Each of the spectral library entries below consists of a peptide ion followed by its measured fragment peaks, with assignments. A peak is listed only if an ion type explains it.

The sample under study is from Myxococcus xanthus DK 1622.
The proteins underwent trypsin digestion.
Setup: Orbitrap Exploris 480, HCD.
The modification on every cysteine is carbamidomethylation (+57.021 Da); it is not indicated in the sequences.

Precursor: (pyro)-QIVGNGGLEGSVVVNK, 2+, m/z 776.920
256.091 <13>[EGS-H2O internal] 261.156 <100>[y2] 271.138 <26>[VGN internal] 274.101 <14>[EGS internal] 296.197 <9>[a3] 300.153 <9>[GLE internal] 324.189 <22>[b3] 343.197 <9>[y3-NH3] 360.225 <70>[y3] 381.208 <8>[b4]
459.294 <40>[y4] 495.255 <10>[b5] 552.280 <52>[b6] 592.272 <31>[b7-NH3] 606.803 <9>[y13-NH3 2+] 609.296 <30>[b7] 656.338 <19>[y14-NH3 2+] 664.859 <13>[y14 2+] 665.355 <13>[y14 2+ 13C] 702.415 <72>[y7]
705.352 <13>[b8-NH3] 722.376 <17>[b8] 813.442 <13>[y8-H2O] 831.459 <80>[y8] 833.408 <10>[b9-H2O] 834.401 <14>[b9-NH3] 891.435 <11>[b10-NH3] 944.525 <24>[y9] 1001.573 <40>[y10] 1058.582 <61>[y11]
1076.531 <10>[b12-H2O] 1172.624 <11>[y12] 1212.612 <16>[y13-NH3]
Probability correct: 99%